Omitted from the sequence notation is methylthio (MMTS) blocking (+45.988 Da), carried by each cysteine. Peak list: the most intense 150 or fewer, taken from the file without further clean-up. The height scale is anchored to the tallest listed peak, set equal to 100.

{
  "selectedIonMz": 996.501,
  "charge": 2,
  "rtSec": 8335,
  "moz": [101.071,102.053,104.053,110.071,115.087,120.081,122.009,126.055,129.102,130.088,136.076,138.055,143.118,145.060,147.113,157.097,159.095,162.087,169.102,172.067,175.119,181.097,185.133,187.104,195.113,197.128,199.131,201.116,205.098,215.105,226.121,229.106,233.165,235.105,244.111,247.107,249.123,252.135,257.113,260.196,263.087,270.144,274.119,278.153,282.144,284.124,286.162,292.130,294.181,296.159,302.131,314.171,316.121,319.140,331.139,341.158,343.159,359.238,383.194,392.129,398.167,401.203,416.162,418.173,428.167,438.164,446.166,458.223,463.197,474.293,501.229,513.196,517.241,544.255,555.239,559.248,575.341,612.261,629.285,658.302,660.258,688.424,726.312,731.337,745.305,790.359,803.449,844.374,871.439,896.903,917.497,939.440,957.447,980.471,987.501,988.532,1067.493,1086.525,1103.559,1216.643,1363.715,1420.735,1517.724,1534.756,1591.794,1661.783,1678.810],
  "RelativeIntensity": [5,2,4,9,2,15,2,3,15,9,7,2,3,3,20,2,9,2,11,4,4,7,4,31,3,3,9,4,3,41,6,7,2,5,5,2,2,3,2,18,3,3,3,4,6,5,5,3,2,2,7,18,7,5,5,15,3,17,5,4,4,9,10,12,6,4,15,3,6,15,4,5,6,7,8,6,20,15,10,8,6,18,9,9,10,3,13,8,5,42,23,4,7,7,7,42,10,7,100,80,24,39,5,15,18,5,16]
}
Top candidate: VDVSGNGFIDANDLTDVLK 99%
Modified residues: none; Chemical formula: C86H138N22O32; Calculated mass: 1990.9848 Da; Explained intensity: 55%; Bonds covered: 16 of 18; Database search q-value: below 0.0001; Organism: Gallus gallus; Order not shown by the fragments: V1-D2, D16-V17
Peaks accounted for: 147.113 y1+, 260.196 y2+, 474.293 y4+, 575.341 y5+, 688.424 y6+, 803.449 y7+, 917.497 y8+, 988.532 y9+, 1103.559 y10+, 1216.643 y11+, 1363.715 y12+, 1420.735 y13+, 1591.794 y15+, 215.105 b2+, 314.171 b3+, 401.203 b4+, 458.223 b5+, 629.285 b7+, 129.102 y1-H2O+, 130.088 y1-NH3+, 1086.525 y10-NH3+, 296.159 b3-H2O+, 383.194 b4-H2O+, 555.239 b6-NH3+, 612.261 b7-NH3+, 871.439 b9-H2O+, 987.501 precursor-H2O++, 145.060 int SG, 205.098 int GF, 319.140 int NGF, 343.159 int NDL, 120.081 immonium F

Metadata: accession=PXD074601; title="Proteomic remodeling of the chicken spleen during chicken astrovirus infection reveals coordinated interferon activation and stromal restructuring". The biological material was derived from Gallus gallus. Conditions of this sample: strain: specific-pathogen-free White Leghorn; material: spleen; time: 4 days post-infection. Cleavage enzyme: trypsin. Instrument used: Q Exactive.